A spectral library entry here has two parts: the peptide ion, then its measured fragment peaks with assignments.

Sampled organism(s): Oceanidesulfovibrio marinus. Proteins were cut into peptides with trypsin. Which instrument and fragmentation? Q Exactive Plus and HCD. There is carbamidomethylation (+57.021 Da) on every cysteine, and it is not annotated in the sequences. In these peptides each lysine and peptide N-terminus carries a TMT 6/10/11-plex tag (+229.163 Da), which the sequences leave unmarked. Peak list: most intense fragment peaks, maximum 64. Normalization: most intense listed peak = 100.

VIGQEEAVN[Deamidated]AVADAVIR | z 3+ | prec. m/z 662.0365
102.055 53 immonium E
110.071 4
120.081 5
136.075 4
143.118 11 internal IG-CO
159.076 10 internal N[Deamidated]A-CO
171.113 8 internal IG
173.092 3 internal EA-CO
175.119 19 y1
183.149 4
187.071 8 internal N[Deamidated]A
201.087 5 internal EA
215.102 6 internal VN[Deamidated]
230.170 9 tag ion
240.134 4
241.081 12 internal EE-H2O
241.118 4
248.180 5
258.144 4
259.092 25 internal EE
262.085 6
286.139 17 internal AVN[Deamidated]
288.203 4 y2
298.103 7
301.671 4
312.118 5 internal EEA-H2O
314.204 8
329.238 17 b1
330.129 7 internal EEA
339.203 5
352.113 4
357.176 5 internal AVN[Deamidated]A
373.186 4
376.274 13
378.726 33
409.134 4
434.242 4
442.322 40 b2
442.746 3
443.247 38
458.308 33 y4
478.765 10
489.359 4
499.344 14 b3
514.789 4 y10++
516.369 6
573.334 13 y5
578.333 4
627.402 57 b4
644.372 54 y6
691.418 3
743.440 44 y7
756.444 47 b5
814.477 19 y8
852.501 6
857.495 4 a6
885.487 43 b6
911.491 4 y9-H2O
912.481 5 y9-NH3
929.505 100 y9
956.525 62 b7
1028.573 19 y10
1055.592 8 b8
1099.606 6 y11
P(correct): 99%

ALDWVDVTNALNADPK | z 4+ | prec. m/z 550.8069
120.081 5
136.076 3
149.045 3
158.092 3 internal NA-CO
159.091 13 immonium W
167.055 5
186.087 10 internal NA
187.071 3 internal AD
187.107 6 internal VD-CO
215.102 8 internal VD
216.097 7 internal TN
220.395 4
221.084 13
225.043 9
228.134 2 internal LN
230.170 10 tag ion
237.168 33 y2++
239.095 37
240.095 4
276.064 6
285.214 4
287.134 10 internal TNA
295.103 11
298.139 4
299.061 9
299.171 4 internal NAL
301.113 3 internal NAD
301.206 3 b1
313.114 2
336.698 3
337.201 5
346.206 4
349.196 4
355.070 2
358.201 3
365.230 3
369.121 12
376.275 23 y1
386.202 2 internal VTNA
400.219 2 internal TNAL
407.737 3
414.291 6 b2
422.744 2
456.338 5
472.325 4
473.328 100 y2
501.229 8
518.270 3
529.318 38 b3
556.301 3
565.307 3
569.421 9
588.354 7 y3
598.339 3
657.848 7
659.394 4 y4
685.408 5
687.403 4 a4
715.397 37 b4
773.435 7 y5
814.467 7 b5
844.479 9
915.516 14
929.493 15 b6
P(correct): 99%